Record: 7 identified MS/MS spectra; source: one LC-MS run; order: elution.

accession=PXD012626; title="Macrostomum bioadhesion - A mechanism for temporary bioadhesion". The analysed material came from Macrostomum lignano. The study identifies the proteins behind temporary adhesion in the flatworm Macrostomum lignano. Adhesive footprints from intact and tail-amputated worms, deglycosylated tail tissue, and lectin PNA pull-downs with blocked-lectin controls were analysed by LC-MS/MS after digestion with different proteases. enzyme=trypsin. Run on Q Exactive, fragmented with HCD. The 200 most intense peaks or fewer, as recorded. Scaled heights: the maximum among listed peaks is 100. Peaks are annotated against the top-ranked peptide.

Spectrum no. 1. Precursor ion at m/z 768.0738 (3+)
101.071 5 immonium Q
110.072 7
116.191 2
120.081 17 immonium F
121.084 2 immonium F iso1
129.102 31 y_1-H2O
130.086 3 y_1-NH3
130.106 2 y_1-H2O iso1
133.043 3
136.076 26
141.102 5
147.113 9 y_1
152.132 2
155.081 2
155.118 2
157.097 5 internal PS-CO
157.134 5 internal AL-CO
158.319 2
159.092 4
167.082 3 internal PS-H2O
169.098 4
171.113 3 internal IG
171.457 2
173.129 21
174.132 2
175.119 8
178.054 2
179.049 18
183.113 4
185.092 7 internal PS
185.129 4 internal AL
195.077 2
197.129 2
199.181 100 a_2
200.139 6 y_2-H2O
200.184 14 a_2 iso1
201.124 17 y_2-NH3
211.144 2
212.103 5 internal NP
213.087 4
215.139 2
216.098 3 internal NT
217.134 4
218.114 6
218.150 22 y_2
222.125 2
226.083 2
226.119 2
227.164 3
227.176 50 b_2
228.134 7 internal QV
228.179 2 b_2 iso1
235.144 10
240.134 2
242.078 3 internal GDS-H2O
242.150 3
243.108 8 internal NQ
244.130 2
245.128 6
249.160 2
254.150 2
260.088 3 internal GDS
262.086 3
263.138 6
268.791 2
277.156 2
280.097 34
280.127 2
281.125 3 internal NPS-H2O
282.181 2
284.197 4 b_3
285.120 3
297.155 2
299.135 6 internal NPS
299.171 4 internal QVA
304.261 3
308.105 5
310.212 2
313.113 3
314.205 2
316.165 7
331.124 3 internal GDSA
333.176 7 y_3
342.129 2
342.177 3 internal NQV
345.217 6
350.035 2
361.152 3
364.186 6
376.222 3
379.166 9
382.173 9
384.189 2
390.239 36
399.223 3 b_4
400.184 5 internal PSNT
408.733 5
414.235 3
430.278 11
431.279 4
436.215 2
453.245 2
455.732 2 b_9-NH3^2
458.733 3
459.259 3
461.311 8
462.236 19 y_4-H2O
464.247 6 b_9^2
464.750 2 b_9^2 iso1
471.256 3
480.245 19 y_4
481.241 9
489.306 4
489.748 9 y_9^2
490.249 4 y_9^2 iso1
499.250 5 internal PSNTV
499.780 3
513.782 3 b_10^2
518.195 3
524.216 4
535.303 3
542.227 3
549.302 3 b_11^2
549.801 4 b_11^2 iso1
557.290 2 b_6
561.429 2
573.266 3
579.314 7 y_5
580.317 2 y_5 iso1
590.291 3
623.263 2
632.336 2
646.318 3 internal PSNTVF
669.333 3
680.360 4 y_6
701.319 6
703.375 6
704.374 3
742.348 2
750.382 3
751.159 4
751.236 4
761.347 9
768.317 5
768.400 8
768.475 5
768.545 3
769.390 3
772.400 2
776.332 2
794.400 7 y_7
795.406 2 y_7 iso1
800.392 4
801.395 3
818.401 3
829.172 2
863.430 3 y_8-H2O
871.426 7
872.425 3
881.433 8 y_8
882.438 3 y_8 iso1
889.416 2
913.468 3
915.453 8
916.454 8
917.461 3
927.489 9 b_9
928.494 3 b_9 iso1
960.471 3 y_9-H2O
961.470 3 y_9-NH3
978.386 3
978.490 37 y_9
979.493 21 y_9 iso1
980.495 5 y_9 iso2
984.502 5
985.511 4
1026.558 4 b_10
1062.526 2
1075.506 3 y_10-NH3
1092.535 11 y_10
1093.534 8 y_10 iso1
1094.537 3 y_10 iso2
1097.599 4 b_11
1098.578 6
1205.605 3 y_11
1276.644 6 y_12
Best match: LIGDSAKNQVALNPSNTVFDAK (secure, 99%)
Modified residues: none
Order not shown by the fragments: S5-A6, K7-Q9

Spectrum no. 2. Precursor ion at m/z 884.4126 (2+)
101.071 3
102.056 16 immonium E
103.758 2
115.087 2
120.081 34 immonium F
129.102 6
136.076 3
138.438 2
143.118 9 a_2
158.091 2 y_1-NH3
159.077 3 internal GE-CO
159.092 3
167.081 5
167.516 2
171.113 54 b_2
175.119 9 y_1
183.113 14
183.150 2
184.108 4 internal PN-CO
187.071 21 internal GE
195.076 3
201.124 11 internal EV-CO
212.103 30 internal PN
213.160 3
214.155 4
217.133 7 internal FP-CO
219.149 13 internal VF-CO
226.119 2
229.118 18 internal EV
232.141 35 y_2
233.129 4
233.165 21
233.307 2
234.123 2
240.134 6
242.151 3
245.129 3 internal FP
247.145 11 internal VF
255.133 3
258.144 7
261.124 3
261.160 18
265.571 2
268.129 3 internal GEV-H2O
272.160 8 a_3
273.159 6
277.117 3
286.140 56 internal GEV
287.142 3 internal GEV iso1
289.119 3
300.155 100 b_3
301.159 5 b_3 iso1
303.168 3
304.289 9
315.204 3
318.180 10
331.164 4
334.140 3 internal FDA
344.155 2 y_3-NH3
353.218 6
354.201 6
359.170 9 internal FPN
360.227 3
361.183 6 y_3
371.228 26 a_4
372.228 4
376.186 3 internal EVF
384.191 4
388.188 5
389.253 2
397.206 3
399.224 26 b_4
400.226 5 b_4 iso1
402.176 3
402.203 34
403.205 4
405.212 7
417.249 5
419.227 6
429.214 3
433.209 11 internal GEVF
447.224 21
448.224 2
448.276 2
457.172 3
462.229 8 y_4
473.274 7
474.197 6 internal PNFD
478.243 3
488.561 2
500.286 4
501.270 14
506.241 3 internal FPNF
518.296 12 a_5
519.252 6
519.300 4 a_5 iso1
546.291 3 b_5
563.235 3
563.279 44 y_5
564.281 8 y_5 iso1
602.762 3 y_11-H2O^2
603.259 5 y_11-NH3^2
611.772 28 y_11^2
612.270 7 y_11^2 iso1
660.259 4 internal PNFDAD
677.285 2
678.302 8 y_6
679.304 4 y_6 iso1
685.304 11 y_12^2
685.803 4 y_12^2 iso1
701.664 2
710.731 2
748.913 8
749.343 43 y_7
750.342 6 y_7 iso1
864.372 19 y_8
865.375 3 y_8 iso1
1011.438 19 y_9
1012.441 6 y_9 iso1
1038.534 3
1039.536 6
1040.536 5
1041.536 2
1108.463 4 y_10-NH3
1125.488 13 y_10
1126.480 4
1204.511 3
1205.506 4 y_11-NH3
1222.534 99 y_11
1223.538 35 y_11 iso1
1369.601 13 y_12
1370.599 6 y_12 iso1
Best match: LGEVFPNFDADTTEGR (secure, 99%)
Modified residues: none
Order not shown by the fragments: L1-G2

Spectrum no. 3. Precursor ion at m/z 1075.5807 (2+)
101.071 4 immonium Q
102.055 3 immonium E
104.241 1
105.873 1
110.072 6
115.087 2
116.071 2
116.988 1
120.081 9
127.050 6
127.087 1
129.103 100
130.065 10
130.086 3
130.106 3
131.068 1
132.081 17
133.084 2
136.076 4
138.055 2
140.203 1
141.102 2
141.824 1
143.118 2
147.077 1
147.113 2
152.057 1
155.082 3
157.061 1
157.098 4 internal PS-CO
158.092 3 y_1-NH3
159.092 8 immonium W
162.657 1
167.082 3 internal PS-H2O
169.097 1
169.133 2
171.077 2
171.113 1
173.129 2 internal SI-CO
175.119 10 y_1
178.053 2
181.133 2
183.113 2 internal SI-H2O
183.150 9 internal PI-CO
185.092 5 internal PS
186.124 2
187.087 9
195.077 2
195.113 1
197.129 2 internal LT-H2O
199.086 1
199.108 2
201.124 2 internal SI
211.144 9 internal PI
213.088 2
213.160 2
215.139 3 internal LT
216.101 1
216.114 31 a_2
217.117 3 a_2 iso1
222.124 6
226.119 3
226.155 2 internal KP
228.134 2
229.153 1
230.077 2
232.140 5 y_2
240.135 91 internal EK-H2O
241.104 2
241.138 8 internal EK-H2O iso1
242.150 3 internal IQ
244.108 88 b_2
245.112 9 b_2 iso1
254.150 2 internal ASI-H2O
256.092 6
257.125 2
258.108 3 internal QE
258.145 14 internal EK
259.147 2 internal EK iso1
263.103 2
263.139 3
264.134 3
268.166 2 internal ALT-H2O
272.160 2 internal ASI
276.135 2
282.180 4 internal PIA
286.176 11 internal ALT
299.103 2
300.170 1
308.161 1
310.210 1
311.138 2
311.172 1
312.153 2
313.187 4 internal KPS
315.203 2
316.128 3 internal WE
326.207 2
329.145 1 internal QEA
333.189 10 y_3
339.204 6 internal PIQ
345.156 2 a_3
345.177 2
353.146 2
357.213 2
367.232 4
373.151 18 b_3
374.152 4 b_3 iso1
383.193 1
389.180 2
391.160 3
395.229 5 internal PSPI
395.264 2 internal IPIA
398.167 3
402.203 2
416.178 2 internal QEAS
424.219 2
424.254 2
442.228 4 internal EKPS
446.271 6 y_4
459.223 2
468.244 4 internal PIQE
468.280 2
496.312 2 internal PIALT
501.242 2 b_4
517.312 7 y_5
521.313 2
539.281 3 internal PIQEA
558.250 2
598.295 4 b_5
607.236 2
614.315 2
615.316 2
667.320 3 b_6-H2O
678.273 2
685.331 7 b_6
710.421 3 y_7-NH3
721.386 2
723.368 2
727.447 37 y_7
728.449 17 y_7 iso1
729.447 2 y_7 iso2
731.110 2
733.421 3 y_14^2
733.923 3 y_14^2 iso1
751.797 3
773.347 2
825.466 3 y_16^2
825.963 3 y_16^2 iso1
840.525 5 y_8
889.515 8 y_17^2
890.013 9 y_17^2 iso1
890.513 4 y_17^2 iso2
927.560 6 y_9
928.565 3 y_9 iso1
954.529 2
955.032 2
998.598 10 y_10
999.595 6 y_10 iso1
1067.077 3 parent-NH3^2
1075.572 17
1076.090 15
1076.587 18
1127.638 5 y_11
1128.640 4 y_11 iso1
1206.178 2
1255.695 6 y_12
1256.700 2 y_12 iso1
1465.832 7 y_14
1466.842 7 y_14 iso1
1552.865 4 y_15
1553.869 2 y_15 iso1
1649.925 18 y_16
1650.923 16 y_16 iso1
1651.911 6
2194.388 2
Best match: GWEKPSPIQEASIPIALTGR (secure, 99%)
Modified residues: none
Order not shown by the fragments: G1-W2, P7-I8, P14-I15

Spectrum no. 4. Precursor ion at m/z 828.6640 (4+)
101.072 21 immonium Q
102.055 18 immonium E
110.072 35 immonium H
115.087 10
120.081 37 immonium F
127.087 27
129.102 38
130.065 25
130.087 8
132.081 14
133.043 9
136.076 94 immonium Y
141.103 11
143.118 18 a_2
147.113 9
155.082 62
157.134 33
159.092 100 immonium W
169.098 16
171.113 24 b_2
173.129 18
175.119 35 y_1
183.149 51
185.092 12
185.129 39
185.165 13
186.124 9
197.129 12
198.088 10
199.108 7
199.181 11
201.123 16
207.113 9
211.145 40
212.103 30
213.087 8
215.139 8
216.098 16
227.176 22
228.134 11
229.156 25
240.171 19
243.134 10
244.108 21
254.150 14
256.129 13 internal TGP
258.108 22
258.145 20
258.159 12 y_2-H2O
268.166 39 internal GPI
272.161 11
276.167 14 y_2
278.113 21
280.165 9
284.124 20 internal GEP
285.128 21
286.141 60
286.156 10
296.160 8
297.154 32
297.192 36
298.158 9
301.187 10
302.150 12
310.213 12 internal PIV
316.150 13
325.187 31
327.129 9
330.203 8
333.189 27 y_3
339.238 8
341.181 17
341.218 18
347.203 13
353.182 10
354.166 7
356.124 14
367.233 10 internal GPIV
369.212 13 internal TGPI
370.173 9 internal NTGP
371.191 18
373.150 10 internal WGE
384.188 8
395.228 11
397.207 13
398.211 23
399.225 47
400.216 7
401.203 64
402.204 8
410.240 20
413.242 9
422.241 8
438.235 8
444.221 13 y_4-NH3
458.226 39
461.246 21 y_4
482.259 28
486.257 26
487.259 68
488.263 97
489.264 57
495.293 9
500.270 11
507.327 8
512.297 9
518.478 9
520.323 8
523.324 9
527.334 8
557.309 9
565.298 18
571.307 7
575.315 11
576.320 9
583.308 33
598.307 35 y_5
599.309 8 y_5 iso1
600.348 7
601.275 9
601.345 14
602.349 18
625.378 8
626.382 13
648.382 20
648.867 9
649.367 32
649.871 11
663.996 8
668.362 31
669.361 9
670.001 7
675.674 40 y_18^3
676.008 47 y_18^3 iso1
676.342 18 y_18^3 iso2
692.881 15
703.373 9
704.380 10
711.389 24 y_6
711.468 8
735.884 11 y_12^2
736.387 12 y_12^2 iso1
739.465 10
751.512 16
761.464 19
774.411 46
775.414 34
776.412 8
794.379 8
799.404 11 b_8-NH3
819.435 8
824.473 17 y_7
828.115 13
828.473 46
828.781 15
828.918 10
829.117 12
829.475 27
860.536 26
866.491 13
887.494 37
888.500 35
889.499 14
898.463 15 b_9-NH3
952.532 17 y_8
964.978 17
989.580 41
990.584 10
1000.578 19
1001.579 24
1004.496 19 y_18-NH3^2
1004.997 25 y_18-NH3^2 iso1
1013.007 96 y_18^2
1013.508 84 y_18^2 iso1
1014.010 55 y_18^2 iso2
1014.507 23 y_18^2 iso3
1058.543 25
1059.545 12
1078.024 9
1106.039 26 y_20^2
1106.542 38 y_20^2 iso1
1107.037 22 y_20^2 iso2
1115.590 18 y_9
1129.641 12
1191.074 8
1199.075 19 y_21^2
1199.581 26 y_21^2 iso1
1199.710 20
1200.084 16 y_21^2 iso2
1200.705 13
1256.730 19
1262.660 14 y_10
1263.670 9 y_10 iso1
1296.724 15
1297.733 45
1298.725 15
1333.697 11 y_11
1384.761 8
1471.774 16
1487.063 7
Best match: VAYNTGPIVWGEPGTNGQHAFYQLLHQGTR (probable, 90%)
Modified residues: none
Order not shown by the fragments: V1-A2, Y3-V9, G11-E12, P13-Q18
Probably co-isolated: ALSSPAQLLAQEVATR, charge 2, m/z 827.96; its peaks: 185.129 is b_2, 272.161 is b_3, 347.203 is y_3, 575.315 is y_5, 703.373 is y_6, 774.411 is y_7, 887.494 is y_8, 1000.578 is y_9, 1296.724 is y_12

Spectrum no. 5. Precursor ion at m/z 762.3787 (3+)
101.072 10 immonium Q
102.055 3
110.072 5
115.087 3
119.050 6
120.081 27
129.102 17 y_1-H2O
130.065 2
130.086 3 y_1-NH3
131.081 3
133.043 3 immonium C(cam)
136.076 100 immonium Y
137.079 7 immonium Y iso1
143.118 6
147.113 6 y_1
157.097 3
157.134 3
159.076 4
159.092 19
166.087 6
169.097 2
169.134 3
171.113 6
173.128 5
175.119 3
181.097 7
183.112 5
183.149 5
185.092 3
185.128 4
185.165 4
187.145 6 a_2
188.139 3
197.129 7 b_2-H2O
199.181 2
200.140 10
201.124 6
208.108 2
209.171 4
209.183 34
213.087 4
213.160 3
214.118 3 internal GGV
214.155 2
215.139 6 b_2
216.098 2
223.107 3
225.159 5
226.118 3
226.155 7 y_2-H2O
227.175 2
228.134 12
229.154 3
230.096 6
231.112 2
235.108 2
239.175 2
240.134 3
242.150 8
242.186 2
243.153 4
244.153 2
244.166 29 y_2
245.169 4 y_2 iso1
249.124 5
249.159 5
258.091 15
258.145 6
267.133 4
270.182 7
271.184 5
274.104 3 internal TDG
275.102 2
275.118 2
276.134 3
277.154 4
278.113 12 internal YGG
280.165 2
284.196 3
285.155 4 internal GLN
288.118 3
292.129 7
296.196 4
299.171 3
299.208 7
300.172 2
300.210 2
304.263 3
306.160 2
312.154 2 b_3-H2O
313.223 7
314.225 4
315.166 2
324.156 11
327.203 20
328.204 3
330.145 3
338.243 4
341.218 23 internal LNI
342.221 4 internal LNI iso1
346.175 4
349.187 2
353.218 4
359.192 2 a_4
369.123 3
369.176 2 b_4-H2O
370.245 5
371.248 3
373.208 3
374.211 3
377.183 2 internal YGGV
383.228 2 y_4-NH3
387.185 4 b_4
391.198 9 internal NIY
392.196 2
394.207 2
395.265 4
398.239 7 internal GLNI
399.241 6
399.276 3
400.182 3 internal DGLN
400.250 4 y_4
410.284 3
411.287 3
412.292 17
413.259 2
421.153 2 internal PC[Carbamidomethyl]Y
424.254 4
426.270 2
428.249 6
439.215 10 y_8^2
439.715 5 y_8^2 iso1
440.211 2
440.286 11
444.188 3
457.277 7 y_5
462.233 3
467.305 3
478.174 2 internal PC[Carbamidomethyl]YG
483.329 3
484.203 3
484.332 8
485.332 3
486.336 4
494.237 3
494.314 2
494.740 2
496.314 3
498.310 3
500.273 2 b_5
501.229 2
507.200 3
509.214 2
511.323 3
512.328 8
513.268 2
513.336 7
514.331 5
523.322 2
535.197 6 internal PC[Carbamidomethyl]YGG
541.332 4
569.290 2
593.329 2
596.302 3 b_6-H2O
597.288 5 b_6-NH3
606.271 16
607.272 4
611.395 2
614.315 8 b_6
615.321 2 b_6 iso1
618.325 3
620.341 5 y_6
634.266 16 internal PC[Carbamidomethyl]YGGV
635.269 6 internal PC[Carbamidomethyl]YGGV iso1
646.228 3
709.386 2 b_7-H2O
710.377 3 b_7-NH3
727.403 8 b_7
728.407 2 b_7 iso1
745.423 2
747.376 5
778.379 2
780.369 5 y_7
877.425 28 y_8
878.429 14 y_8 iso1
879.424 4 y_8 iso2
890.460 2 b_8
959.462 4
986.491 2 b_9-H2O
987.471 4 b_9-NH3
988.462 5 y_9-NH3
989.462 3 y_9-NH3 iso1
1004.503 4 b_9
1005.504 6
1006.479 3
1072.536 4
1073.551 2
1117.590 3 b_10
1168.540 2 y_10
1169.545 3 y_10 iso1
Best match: ITDGLNIYNLYQPC[Carbamidomethyl]YGGVPK (secure, 99%)
Modified residues: carbamidomethylation on C14
Order not shown by the fragments: I1-T2, D3-G4, Y11-Q12, G17-V18

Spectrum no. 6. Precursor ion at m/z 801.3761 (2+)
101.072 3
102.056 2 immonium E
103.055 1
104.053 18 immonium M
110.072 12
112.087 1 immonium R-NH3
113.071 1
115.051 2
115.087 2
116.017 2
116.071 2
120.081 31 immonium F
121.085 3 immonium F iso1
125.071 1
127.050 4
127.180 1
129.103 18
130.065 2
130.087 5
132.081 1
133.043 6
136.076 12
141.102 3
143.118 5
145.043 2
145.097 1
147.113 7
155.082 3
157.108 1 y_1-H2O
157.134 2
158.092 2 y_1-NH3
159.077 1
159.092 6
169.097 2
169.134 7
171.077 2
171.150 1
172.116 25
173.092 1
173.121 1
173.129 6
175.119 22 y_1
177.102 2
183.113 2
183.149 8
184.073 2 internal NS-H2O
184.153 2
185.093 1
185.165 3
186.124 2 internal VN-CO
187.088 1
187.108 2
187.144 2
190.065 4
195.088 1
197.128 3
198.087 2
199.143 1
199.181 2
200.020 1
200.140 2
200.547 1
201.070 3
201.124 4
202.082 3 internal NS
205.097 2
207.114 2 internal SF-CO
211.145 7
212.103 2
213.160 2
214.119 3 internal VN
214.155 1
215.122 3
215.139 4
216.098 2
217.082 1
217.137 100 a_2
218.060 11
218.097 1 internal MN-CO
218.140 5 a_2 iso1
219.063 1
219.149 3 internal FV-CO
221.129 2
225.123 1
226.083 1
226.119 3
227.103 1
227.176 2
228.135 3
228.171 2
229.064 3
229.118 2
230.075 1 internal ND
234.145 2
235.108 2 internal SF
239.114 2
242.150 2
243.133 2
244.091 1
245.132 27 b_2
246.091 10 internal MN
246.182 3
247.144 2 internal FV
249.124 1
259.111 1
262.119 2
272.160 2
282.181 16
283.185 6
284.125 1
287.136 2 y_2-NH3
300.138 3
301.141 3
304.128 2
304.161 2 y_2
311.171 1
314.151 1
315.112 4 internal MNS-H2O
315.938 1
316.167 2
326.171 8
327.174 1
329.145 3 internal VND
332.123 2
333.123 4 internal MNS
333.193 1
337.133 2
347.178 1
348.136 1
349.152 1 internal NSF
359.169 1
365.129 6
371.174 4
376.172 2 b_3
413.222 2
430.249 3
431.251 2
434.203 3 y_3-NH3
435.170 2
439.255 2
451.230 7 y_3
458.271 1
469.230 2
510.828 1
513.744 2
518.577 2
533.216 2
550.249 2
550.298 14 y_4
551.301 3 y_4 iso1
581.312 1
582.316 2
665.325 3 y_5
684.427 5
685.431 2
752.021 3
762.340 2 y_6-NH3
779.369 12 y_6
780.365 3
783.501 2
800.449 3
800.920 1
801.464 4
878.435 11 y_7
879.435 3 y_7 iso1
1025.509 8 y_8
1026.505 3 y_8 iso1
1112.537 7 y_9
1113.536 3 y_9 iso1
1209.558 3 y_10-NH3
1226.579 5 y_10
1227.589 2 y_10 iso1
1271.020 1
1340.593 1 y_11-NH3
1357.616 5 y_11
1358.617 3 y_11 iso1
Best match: MIMNSFVNDVFER (secure, 99%)
Modified residues: none
Order not shown by the fragments: M1-I2

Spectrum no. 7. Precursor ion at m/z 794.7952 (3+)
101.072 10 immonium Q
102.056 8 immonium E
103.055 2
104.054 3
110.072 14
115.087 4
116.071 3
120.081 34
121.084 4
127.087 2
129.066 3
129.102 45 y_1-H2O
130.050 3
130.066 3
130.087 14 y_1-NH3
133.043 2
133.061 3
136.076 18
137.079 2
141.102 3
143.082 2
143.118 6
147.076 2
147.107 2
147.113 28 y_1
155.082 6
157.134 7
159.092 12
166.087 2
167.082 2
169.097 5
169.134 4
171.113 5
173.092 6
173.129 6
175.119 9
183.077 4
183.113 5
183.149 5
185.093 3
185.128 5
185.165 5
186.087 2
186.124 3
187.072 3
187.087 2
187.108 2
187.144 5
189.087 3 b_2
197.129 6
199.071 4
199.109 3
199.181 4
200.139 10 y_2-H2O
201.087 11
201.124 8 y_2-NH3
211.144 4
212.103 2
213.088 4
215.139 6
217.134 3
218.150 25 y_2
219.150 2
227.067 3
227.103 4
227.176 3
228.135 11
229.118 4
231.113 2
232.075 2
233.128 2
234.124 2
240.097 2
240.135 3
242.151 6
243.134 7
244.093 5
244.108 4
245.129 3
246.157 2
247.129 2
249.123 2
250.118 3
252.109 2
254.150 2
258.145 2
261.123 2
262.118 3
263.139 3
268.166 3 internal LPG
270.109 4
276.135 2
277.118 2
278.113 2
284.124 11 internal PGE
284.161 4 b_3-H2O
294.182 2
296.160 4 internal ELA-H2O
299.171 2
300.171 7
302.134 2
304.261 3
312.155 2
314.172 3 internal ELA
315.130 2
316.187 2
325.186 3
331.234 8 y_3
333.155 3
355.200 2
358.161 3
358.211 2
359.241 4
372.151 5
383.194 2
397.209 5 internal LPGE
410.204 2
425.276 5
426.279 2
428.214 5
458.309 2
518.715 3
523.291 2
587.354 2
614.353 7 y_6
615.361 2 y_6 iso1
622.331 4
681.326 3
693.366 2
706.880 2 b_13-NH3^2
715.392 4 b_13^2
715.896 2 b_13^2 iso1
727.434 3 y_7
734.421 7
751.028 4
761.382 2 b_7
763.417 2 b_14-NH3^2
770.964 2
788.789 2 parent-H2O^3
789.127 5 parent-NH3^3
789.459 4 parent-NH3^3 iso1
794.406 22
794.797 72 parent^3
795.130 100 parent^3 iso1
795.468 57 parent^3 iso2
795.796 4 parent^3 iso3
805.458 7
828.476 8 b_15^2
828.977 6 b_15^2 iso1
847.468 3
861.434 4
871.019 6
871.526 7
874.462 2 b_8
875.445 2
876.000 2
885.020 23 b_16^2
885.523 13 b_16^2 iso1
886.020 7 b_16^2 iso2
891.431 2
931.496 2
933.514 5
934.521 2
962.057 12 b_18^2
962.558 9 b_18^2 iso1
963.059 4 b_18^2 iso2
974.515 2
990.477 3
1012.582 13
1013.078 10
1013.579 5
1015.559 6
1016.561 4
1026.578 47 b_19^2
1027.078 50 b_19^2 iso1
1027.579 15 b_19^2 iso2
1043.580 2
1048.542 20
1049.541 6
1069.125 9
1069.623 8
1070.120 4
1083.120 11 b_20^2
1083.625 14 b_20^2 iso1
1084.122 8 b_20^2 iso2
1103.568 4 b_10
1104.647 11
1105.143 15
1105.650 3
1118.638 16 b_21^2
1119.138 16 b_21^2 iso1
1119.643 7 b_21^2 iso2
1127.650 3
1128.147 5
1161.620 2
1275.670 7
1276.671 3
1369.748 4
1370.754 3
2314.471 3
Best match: STISSREIQTAVRLLLPGELAK (probable, 90%)
Modified residues: none
Order not shown by the fragments: S1-T2, I3-E7, Q9-T10, A11-R13, P17-G18